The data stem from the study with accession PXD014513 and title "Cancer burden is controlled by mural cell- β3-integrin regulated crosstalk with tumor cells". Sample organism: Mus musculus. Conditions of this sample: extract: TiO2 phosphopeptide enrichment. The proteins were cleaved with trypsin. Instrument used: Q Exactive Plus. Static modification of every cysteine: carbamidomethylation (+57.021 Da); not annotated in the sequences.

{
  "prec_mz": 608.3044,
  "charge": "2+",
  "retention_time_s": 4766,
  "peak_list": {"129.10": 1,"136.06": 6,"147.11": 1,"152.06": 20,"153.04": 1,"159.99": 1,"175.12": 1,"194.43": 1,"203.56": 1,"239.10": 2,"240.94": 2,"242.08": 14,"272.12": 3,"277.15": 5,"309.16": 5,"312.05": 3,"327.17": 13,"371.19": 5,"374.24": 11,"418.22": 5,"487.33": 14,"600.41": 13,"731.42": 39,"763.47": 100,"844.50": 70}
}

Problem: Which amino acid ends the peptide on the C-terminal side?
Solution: Lysine, symbol K.

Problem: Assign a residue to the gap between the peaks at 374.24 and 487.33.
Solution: The spacing comes out at 113.09. That corresponds to leucine or isoleucine (L/I), residue mass 113.08.

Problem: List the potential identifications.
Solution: S[Phospho]DGIYIINLK, 99%

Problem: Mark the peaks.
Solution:
129.10,y1-H2O
147.11,y1
242.08,b3-H3PO4
277.15,int(IY)
374.24,y3
487.33,y4
600.41,y5
763.47,y6